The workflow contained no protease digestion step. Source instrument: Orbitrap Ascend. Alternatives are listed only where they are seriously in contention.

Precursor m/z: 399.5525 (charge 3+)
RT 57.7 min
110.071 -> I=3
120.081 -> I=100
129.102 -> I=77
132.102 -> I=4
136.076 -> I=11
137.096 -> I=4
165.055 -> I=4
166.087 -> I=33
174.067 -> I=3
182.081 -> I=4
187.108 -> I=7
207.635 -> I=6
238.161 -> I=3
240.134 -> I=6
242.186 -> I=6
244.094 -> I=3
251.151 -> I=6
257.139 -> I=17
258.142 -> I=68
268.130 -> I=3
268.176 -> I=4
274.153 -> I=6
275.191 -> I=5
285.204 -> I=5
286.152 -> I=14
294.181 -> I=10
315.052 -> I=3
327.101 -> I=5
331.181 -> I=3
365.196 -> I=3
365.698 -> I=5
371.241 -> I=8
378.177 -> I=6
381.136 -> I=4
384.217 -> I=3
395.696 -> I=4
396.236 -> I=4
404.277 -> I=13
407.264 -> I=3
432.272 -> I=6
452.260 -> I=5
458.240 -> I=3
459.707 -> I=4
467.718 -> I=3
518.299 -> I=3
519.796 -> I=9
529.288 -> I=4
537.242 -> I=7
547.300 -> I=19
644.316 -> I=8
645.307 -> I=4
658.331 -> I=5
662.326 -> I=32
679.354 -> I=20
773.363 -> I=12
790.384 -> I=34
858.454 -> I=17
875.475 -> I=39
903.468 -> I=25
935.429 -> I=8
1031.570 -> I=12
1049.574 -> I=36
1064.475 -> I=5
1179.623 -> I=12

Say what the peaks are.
[(166.087, "y1 +F"), (294.181, "y2 +K"), (407.264, "y3 +L"), (285.204, "b2 +RK"), (432.272, "b3 +F"), (547.300, "b4 +D"), (274.153, "b4^2"), (662.326, "b5 +D"), (790.384, "b6 +Q"), (395.696, "b6^2"), (903.468, "b7 +L"), (1031.570, "b8 +K"), (518.299, "y4-17"), (268.176, "b2-17"), (207.635, "b3-18^2"), (529.288, "b4-18"), (644.316, "b5-18"), (773.363, "b6-17"), (404.277, "a3"), (875.475, "a7"), (242.186, "int. LK"), (244.094, "int. DQ"), (120.081, "immonium F")]

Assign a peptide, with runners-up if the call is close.
RKFDDQLKF 99%

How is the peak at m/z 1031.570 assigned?
The annotation at m/z 1031.570 is b8, which stands for the first 8 residues (RKFDDQLK), charge 1+.

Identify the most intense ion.
The peak at m/z 120.081 is the ion immonium F, which here means the immonium ion of phenylalanine.